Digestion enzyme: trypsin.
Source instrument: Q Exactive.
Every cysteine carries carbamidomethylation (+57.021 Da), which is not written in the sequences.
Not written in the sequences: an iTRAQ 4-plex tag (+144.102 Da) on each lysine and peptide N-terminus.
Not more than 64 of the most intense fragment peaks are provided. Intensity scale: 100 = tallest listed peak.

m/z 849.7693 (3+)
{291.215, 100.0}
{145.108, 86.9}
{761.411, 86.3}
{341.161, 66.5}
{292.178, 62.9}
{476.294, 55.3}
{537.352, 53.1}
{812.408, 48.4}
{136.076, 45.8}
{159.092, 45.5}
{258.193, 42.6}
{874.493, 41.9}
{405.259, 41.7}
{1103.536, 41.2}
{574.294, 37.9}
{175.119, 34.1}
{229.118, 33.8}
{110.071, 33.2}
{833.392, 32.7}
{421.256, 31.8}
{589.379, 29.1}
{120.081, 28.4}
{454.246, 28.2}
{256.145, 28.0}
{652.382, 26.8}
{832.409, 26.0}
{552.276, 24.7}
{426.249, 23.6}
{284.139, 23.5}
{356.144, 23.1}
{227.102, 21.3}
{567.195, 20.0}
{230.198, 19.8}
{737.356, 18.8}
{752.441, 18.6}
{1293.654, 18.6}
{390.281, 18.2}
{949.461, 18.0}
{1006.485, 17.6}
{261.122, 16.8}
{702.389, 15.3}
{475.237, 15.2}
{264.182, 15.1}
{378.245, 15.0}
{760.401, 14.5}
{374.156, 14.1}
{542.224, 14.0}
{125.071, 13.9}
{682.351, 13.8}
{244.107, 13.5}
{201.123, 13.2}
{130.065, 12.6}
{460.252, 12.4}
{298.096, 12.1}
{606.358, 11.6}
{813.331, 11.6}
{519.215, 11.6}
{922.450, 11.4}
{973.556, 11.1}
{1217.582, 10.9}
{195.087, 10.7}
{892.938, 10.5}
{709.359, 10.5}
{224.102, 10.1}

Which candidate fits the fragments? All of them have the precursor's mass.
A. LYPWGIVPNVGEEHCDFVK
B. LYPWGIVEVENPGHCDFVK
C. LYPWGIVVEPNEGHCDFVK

Answer: B (LYPWGIVEVENPGHCDFVK). How many b and y ions match? 13 for A, 17 for B and 14 for C.

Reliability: 0.99
Peak labels:
  291.215 y1
  145.108 intact tag
  761.411 b5
  341.161 internal-PWG
  537.352 y3
  812.408 y5
  136.076 imm(Y)
  159.092 imm(W)
  258.193 b1
  874.493 b6
  1103.536 y8
  229.118 internal-VE
  110.071 imm(H)
  421.256 b2
  120.081 imm(F)
  454.246 internal-PWGI
  256.145 internal-PW-CO
  652.382 y4
  552.276 y8++
  284.139 internal-PW
  567.195 internal-PGHCD
  230.198 a1
  390.281 y2
  949.461 y6
  1006.485 y7
  261.122 internal-YP
  475.237 y6++
  682.351 internal-PWGIVE
  244.107 internal-WG
  201.123 internal-VE-CO
  298.096 internal-HC
  922.450 y15++
  973.556 b7
  1217.582 y9
  195.087 internal-GH